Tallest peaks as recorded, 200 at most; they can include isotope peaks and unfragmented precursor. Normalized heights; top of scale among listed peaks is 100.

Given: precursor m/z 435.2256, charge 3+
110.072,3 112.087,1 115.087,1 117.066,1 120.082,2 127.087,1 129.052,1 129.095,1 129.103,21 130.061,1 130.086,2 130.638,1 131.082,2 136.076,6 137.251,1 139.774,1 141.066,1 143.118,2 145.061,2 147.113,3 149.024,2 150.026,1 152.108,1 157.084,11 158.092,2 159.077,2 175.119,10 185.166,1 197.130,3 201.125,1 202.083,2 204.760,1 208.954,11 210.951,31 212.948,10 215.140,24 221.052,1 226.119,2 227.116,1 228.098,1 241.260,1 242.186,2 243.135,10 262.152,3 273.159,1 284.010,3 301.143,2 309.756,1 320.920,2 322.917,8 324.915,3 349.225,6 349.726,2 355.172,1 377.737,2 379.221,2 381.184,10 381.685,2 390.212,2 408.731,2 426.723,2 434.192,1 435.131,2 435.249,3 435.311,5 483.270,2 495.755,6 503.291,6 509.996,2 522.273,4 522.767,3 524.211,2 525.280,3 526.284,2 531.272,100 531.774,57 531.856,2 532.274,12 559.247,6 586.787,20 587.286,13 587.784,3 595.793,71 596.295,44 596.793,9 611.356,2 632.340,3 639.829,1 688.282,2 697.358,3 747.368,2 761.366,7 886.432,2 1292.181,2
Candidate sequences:
#1 LEASRDELQSR (prob. 0.99)
Mods: none; Bond coverage: 9 of 10; Taxon: Homo sapiens; Stretches of unproven order: S4-R5
Peak assignments: 112.087 -> imm. R-17, 131.082 -> int(AS-28), 141.066 -> int(AS-18), 158.092 -> y1-17, 159.077 -> int(AS), 175.119 -> y1, 215.140 -> a2, 243.135 -> b2, 262.152 -> y2, 390.212 -> y3, 495.755 -> y8^2, 503.291 -> y4, 522.273 -> y9-18^2, 531.272 -> y9^2, 531.774 -> y9^2 isotope, 532.274 -> y9^2 2nd isotope, 586.787 -> y10-18^2, 587.286 -> y10-18^2 isotope, 587.784 -> y10-18^2 2nd isotope, 595.793 -> y10^2, 596.295 -> y10^2 isotope, 596.793 -> y10^2 2nd isotope, 632.340 -> y5, 747.368 -> y6

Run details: The sample was taken from Homo sapiens. Digestion of the proteins employed trypsin. The method of fragmentation was HCD.